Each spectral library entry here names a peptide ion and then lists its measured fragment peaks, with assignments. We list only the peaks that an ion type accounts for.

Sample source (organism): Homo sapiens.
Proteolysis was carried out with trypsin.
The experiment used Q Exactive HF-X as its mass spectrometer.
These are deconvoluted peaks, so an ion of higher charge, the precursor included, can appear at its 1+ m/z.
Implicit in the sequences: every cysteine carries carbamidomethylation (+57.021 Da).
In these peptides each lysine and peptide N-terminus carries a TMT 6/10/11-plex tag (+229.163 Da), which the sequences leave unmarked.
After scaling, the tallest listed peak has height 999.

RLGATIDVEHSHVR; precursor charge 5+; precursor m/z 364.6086
700.467:999 a5; 728.461:591 b5; 498.278:508 y4; 110.071:410 immonium H; 956.573:323 b7; 710.451:308 b5-H2O; 187.108:287 int DV-CO; 635.339:211 y5; 314.211:211 b4++; 175.119:205 y1;
225.098:199 int HS; 411.247:151 y3; 318.172:137 y5++; 274.187:134 y2; 539.350:131 b3-NH3; 278.692:108 b3++; 230.170:107 tag ion; 267.109:104 int EH; 373.688:98 y6-H2O++; 978.476:80 y8;
764.378:66 y6; 324.167:61 int SHV; 249.098:53 int EH-H2O; 610.388:50 b4-NH3; 215.103:48 int DV; 309.167:45 y5-H2O++; 257.161:45 y2-NH3; 421.277:42 b6++; 193.639:42 b1++; 102.055:41 immonium E;
112.087:28 immonium R-NH3; 197.103:27 int HS-CO
Posterior probability: 99%

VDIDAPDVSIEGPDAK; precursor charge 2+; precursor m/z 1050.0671
672.377:999 b4; 447.313:782 y2; 230.170:754 tag ion; 444.266:748 b2; 716.415:444 y5; 2099.130:440 precursor; 743.414:333 b5; 376.276:301 y1; 955.495:255 b7; 329.239:250 b1;
301.244:203 a1; 1356.722:186 y11; 659.393:178 y4; 845.458:163 y6; 557.350:129 b3; 1427.759:127 y12; 1045.574:125 y8; 1144.642:104 y9; 1141.595:87 b9; 1054.562:84 b8;
1383.722:72 b11; 213.087:72 int PD; 958.542:64 y7; 1123.584:60 b9-H2O; 827.447:56 y6-H2O; 1652.824:51 b14; 529.355:47 a3; 312.156:44 int PDV; 715.419:44 a5; 1542.786:38 y13;
1254.680:36 b10; 399.187:34 int PDVS; 1655.870:31 y14; 1027.565:29 y8-H2O; 1440.743:26 b12; 1770.896:25 y15; 284.124:25 int DAP; 1259.667:24 y10; 1236.669:23 b10-H2O; 270.109:21 int GPD;
1338.711:19 y11-H2O; 201.123:19 int SI; 840.466:17 b6; 344.145:16 int DID
Posterior probability: 99%

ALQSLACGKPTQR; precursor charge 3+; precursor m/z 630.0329
1888.086:999 precursor; 230.171:872 tag ion; 175.119:279 y1; 301.208:243 b1; 414.289:220 b2; 542.351:203 b3; 501.279:165 y4; 1387.821:142 b9; 1146.628:140 y8; 273.213:132 a1;
133.043:108 immonium C(cam); 611.372:98 b4-H2O; 1359.820:95 a9; 1474.801:94 y11; 484.252:80 y4-NH3; 1587.889:79 y12; 742.468:78 b5; 646.357:76 int ACGK; 101.071:71 immonium Q; 813.505:69 b6;
1075.590:63 y7; 575.318:58 int CGK; 1346.742:52 y10; 1457.780:51 y11-NH3; 458.282:50 y6++; 112.087:49 immonium R-NH3; 386.297:45 a2; 915.559:44 y6; 158.093:42 y1-NH3; 973.533:41 b7;
514.356:40 a3
Posterior probability: 99%

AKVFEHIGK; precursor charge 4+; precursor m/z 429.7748
1033.645:999 b5; 433.297:764 y2; 110.071:721 immonium H; 1005.650:505 a5; 904.602:362 b4; 376.276:271 y1; 230.170:269 tag ion; 1142.709:241 a6; 546.381:206 y3; 757.533:205 b3;
1170.703:202 b6; 876.607:140 a4; 729.539:71 a3; 120.081:70 immonium F; 658.465:61 b2; 223.155:31 int HI-CO; 102.055:25 immonium E; 683.440:19 y4; 630.470:17 a2; 251.150:17 int HI;
267.109:16 int EH
Posterior probability: 99%

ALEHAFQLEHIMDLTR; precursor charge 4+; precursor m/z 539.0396
110.071:999 immonium H; 680.393:629 b4; 543.334:593 b3; 1026.558:513 b7; 751.431:444 b5; 635.318:425 y5; 389.251:281 y3; 898.499:232 b6; 748.403:214 y6; 885.462:174 y7;
414.292:168 b2; 175.119:125 y1; 120.081:122 immonium F; 1139.643:106 b8; 301.207:101 b1; 276.135:91 int FQ; 515.339:87 a3; 998.563:82 a7; 652.398:76 a4; 1127.590:74 y9;
634.846:74 b9++; 259.140:72 y2-NH3; 870.504:71 a6; 1014.506:71 y8; 230.170:67 tag ion; 267.109:55 int EH; 1405.745:49 b10; 191.118:46 int AF-CO; 223.156:45 int HI-CO; 101.071:44 immonium Q;
380.193:42 int LEH; 347.172:41 int AFQ; 102.055:39 immonium E; 360.159:38 int IMD; 723.436:37 a5; 1238.623:35 y10-NH3; 247.075:34 int MD; 249.099:33 int EH-H2O; 276.167:31 y2; 1268.683:31 b9;
251.151:29 int HI; 158.093:29 y1-NH3; 386.297:27 a2; 273.213:27 a1; 662.383:25 b4-H2O; 219.113:25 int AF; 1111.648:21 a8; 1377.748:20 a10; 1240.691:20 a9; 372.225:20 y3-NH3
Posterior probability: 99%

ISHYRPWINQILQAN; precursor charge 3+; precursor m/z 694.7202
230.171:999 tag ion; 1524.831:863 b10; 1396.772:624 b9; 1496.836:558 a10; 133.061:361 y1; 110.071:306 immonium H; 101.071:229 immonium Q; 1637.917:200 b11; 1169.644:191 b7; 1254.733:168 a8;
343.255:156 b1; 1282.728:155 b8; 1609.921:155 a11; 136.076:153 immonium Y; 159.092:151 immonium W; 187.072:146 y2-NH3; 204.098:139 y2; 315.260:93 a1; 314.146:83 y3-H2O; 1141.649:79 a7;
1750.999:63 b12; 869.484:59 b5-NH3; 886.511:54 b5; 430.287:52 b2; 567.346:48 b3; 1368.778:47 a9
Posterior probability: 99%